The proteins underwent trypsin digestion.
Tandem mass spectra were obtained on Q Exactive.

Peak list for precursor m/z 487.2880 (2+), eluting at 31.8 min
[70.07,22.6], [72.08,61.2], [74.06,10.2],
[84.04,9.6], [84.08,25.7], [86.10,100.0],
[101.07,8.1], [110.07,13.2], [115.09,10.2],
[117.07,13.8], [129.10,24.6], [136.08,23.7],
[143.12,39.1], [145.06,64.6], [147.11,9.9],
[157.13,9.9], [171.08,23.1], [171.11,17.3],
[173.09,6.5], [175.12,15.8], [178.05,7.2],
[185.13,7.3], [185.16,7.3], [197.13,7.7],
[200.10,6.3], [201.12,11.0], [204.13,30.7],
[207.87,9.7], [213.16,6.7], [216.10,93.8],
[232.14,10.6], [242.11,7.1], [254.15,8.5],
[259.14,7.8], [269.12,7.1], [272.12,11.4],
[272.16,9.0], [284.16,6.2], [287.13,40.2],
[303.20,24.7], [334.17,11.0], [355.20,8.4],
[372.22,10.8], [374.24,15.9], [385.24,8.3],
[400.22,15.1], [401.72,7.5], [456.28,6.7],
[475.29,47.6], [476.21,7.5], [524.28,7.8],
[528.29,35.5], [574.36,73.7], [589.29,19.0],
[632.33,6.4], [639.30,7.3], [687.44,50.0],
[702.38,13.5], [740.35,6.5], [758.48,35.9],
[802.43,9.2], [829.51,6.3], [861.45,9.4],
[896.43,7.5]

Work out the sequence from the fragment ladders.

Taking the precursor at m/z 487.2880 with its charge of 2+, we get a neutral mass of 972.561 Da.

Here is the y series, read from the C-terminus and starting from water plus a proton (19.018):
y1 147.11: +128.09 = K
y2 204.13: +57.02 = G
y3 303.20: +99.07 = V
y4 374.24: +71.04 = A
y5 475.29: +101.05 = T
y6 574.36: +99.07 = V
y7 687.44: +113.08 = L/I
y8 758.48: +71.04 = A
y9 829.51: +71.03 = A
Last y -> MH+ (whole peptide): 144.06 = a gap, perhaps G + S

Reading from the N-terminal end, the b series starts at a proton (1.007):
b2 145.06: +144.05 = a gap, perhaps G + S
b3 216.10: +71.04 = A
b4 287.13: +71.03 = A
b5 400.22: +113.09 = L/I

The steps fix [144.05 Da]AALVTAVGK, where a mass stands for residues that they leave open. Leu and Ile weigh the same, so both are written L.

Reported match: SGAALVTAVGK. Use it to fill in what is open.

Gap 144.05 -> SG (144.053)
Total: 972.560 Da calculated, 972.561 Da from the precursor.

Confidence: 99%
Fragment ions: 147.11 = y1, 204.13 = y2, 303.20 = y3, 374.24 = y4, 475.29 = y5, 574.36 = y6, 687.44 = y7, 758.48 = y8, 829.51 = y9, 145.06 = b2, 216.10 = b3, 287.13 = b4, 400.22 = b5, 129.10 = y1-18, 269.12 = b4-18, 117.07 = a2, 259.14 = a4, 372.22 = a5, 143.12 = internal AV-28, 157.13 = internal AL-28, 171.11 = internal AV, 173.09 = internal TA, 185.13 = internal AL, 185.16 = internal LV-28, 200.10 = internal GAA, 201.12 = internal VT, 213.16 = internal LV, 254.15 = internal VTA-18, 272.16 = internal VTA, 385.24 = internal ALVT, 72.08 = imm. V, 74.06 = imm. T, 84.08 = imm. K-17, 86.10 = imm. L/I